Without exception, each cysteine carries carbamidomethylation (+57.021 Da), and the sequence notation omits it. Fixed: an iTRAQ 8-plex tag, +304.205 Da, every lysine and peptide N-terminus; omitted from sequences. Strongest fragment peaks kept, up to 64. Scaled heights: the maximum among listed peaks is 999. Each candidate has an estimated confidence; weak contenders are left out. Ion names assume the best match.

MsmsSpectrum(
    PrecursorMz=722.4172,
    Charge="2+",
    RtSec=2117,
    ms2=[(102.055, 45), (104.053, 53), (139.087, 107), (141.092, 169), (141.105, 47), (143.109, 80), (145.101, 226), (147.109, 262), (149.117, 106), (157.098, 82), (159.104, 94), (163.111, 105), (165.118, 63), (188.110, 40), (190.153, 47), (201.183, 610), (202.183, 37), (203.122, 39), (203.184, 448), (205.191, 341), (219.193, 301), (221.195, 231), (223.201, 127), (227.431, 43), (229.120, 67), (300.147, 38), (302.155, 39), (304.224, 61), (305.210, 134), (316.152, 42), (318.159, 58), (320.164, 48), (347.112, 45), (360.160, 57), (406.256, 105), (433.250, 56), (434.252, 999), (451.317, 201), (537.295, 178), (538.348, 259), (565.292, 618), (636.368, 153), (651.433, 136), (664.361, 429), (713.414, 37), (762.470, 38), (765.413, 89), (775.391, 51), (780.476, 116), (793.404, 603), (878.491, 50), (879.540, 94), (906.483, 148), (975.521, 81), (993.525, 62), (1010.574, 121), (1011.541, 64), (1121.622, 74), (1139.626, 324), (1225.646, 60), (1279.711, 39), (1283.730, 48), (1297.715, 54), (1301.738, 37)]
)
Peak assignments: 434.252 is b1; 565.292 is b2; 793.404 is b4; 664.361 is b3; 538.348 is y2; 451.317 is y1; 537.295 is a2; 636.368 is a3; 906.483 is b5; 651.433 is y3; 305.210 is whole tag; 1010.574 is y6; 780.476 is y4; 406.256 is a1; 879.540 is y5; 765.413 is a4; 975.521 is b6-H2O; 229.120 is internal VE; 993.525 is b6; 360.160 is internal MVE; 104.053 is imm(M); 775.391 is b4-H2O; 878.491 is a5; 102.055 is imm(E); 762.470 is y4-H2O; 713.414 is precursor-H2O++
Best candidate: EMVELSK - almost certain, 99%
Mods: only the fixed ones
Molecular formula: C49[13C]14H110N14[15N]2O19S
Calculated monoisotopic mass: 1442.8264 Da
Share of listed intensity explained: 51%
Bonds covered: 6 of 6
Residues whose order the peaks leave open: none

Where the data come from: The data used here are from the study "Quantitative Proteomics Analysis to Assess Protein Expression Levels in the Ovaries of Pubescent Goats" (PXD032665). Sample origin: Capra hircus. Peptides were produced with trypsin as the protease. MS/MS acquired on Q Exactive HF.